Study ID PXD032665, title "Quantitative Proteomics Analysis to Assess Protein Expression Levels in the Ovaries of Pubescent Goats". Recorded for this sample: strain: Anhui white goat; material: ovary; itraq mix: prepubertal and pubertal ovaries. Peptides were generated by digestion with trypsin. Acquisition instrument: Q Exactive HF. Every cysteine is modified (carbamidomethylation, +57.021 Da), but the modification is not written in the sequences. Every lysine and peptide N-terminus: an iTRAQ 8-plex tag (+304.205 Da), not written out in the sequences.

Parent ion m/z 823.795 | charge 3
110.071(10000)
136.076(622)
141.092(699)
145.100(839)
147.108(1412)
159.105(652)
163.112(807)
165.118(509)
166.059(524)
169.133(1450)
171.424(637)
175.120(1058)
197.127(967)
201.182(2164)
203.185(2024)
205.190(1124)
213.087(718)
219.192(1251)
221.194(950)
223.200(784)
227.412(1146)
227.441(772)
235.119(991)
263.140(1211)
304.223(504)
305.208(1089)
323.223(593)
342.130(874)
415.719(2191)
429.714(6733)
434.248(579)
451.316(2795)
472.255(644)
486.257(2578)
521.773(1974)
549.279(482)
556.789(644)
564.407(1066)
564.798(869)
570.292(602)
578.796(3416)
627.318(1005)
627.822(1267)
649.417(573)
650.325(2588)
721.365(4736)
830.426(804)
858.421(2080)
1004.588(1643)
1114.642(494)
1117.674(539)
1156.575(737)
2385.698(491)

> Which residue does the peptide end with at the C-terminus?
Lysine [K].

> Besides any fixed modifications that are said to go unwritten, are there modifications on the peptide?
Modifications to report: none.

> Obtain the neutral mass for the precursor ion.
By the relation M = (m/z − 1.00728) × 3, M is 2468.363 Da.

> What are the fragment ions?
| m/z | ion |
|---|---|
| 110.071 | imm H |
| 429.714 | b5++ |
| 721.365 | b4 |
| 578.796 | b8++ |
| 451.316 | y1 |
| 650.325 | b3 |
| 486.257 | b6++ |
| 858.421 | b5 |
| 521.773 | b7++ |
| 1004.588 | y6 |
| 169.133 | int PV-CO |
| 627.822 | b9++ isotope |
| 564.407 | y2 |
| 627.318 | b9++ |
| 197.127 | int PV |
| 342.130 | int PDE |
| 830.426 | b13-H2O++ |
| 1156.575 | b8 |
| 213.087 | int PD |
| 434.248 | b1 |
| 1117.674 | y7 |

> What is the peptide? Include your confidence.
ETDAHLANPVLPDEVLK
Certainty: secure

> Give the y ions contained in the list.
y1, y2, y6 and y7.